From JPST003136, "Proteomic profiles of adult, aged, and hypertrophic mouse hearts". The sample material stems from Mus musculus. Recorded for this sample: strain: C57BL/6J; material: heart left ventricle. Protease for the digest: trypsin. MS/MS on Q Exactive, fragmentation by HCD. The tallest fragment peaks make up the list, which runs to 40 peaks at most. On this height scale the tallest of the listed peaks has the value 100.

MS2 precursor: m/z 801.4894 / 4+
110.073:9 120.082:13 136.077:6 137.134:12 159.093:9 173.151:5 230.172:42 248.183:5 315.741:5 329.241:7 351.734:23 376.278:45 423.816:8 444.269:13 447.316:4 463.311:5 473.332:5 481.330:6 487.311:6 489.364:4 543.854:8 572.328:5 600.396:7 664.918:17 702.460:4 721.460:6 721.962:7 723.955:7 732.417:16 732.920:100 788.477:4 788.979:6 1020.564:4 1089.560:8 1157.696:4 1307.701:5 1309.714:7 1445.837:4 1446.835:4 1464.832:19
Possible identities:
1) [+229.1629]-K[+229.1629]N[+0.9840]GLTLIELWEGLTVDDIK[+229.1629]K[+229.1629]	0.90
Formula: C136[13C]16H252N28[15N]4O41; Monoisotopic mass: 3201.9036 Da; Mass error: +7.8 ppm; Share of listed intensity explained: 43%; Backbone bonds with an ion: 11 of 19; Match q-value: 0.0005; From protein: Succinyl-CoA:3-ketoacid coenzyme A transferase 1, mitochondrial (Oxct1, Q9D0K2); Residues: 481-500; Precursor neutral mass: 3201.928 Da; Residues the ladder does not order: K1-N2, G3-T5, G12-D16, I18-K19
Peaks accounted for:
376.28  y1
423.82  y3 2+
481.33  y4 2+
723.96  y9 2+
788.48  y10 2+
702.46  b2
351.73  b2 2+
487.31  b5 2+
543.85  b6 2+
600.40  b7 2+
664.92  b8 2+
721.46  b9 2+
159.09  Imm-W
230.17  tag ion
721.96  b9 2+ isotope
788.98  y10 2+ isotope